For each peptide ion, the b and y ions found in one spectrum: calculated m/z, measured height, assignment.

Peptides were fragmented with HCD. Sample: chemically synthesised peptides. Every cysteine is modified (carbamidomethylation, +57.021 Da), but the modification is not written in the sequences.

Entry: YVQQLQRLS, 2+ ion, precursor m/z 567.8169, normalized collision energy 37
263.139: 0.220 "b2"
375.235: 0.150 "y3"
503.294: 0.380 "y4"
616.378: 0.470 "y5"
744.436: 0.500 "y6"
872.495: 1.000 "y7"
971.563: 0.140 "y8"

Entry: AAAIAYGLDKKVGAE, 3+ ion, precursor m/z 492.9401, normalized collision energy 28
143.081: 0.370 "b2"
148.060: 0.040 "y1"
214.119: 0.150 "b3"
219.098: 0.010 "y2"
276.119: 0.010 "y3"
327.203: 0.030 "b4"
375.187: 0.010 "y4"
458.759: 0.080 "y9 2+"
503.282: 0.020 "y5"
540.290: 0.250 "y10 2+"
575.809: 0.830 "y11 2+"
631.377: 0.050 "y6"
632.351: 0.470 "y12 2+"
667.869: 1.000 "y13 2+"
703.388: 0.190 "y14 2+"
746.404: 0.040 "y7"
859.488: 0.020 "y8"
916.510: 0.070 "y9"
1079.573: 0.040 "y10"
1150.610: 0.030 "y11"

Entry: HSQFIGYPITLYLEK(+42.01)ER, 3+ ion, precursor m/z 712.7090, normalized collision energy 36
175.119: 0.230 "y1"
225.098: 0.070 "b2"
304.162: 0.050 "y2"
307.158: 0.020 "b5 2+"
335.669: 0.030 "b6 2+"
353.157: 0.080 "b3"
417.201: 0.060 "b7 2+"
465.727: 0.060 "b8 2+"
474.267: 0.280 "y3"
500.225: 0.170 "b4"
572.793: 0.030 "b10 2+"
603.310: 0.510 "y4"
613.309: 0.150 "b5"
670.331: 0.640 "b6"
716.394: 0.640 "y5"
833.394: 1.000 "b7"
879.457: 0.890 "y6"
992.541: 0.280 "y7"
1043.531: 0.060 "b9"
1093.589: 0.690 "y8"
1144.579: 0.030 "b10"
1206.673: 0.090 "y9"
1303.726: 0.100 "y10"

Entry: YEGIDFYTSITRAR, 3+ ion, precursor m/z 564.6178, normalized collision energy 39
175.119: 0.310 "y1"
246.156: 0.060 "y2"
293.113: 0.350 "b2"
350.135: 0.200 "b3"
352.214: 0.040 "y6 2+"
402.257: 0.020 "y3"
402.738: 0.120 "y7 2+"
484.270: 0.220 "y8 2+"
503.305: 0.050 "y4"
557.804: 1.000 "y9 2+"
615.317: 0.480 "y10 2+"
671.859: 0.070 "y11 2+"
700.370: 0.920 "y12 2+"
703.421: 0.090 "y6"
764.891: 0.300 "y13 2+"
804.469: 0.110 "y7"
967.532: 0.060 "y8"
1114.600: 0.020 "y9"
1229.627: 0.020 "y10"

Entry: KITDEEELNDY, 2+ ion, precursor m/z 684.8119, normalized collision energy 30
182.081: 0.700 "y1"
242.186: 0.100 "b2"
297.108: 0.740 "y2"
343.234: 0.170 "b3"
358.677: 0.020 "b6 2+"
411.151: 0.170 "y3"
423.198: 0.060 "b7 2+"
458.261: 0.220 "b4"
479.740: 0.020 "b8 2+"
524.235: 0.040 "y4"
587.304: 0.180 "b5"
594.275: 0.130 "b10 2+"
653.278: 0.020 "y5"
716.346: 0.350 "b6"
845.389: 1.000 "b7"
958.473: 0.610 "b8"
1072.516: 0.300 "b9"
1187.543: 0.380 "b10"

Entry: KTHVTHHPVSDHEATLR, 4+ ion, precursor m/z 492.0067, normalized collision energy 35
175.119: 0.157 "y1"
230.150: 0.045 "b2"
288.203: 0.056 "y2"
352.696: 0.034 "b6 2+"
363.698: 0.169 "y6 2+"
375.528: 0.124 "y10 3+"
389.251: 0.180 "y3"
421.212: 0.315 "y7 2+"
459.565: 0.056 "b12 3+"
460.288: 0.427 "y4"
464.728: 0.191 "y8 2+"
514.262: 0.191 "y9 2+"
533.606: 0.045 "y14 3+"
562.788: 1.000 "y10 2+"
567.325: 0.034 "b5"
579.292: 0.180 "y15 3+"
589.330: 0.292 "y5"
612.975: 0.191 "y16 3+"
620.315: 0.202 "b11 2+"
631.318: 0.135 "y11 2+"
704.384: 0.191 "b6"
726.389: 0.112 "y6"
750.371: 0.056 "y13 2+"
799.905: 0.101 "y14 2+"
841.443: 0.090 "b7"
928.448: 0.191 "y8"
1027.517: 0.045 "y9"
1124.596: 0.124 "b10"

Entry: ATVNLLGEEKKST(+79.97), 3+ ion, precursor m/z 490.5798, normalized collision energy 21
173.092: 0.170 "b2"
429.684: 0.040 "y7 2+"
486.226: 0.100 "y8 2+"
499.287: 0.020 "b5"
542.768: 0.090 "y9 2+"
599.789: 0.490 "y10 2+"
649.324: 1.000 "y11 2+"
699.847: 0.190 "y12 2+"
858.360: 0.030 "y7"
971.445: 0.020 "y8"

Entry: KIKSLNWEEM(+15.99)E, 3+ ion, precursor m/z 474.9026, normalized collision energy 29
148.060: 1.000 "y1"
242.186: 0.090 "b2"
295.096: 0.110 "y2"
370.281: 0.040 "b3"
435.763: 0.060 "b7 2+"
500.285: 0.180 "b8 2+"
564.806: 0.380 "b9 2+"
570.397: 0.040 "b5"
638.324: 0.090 "b10 2+"
684.440: 0.060 "b6"
870.520: 0.020 "b7"
999.562: 0.040 "b8"
1128.605: 0.030 "b9"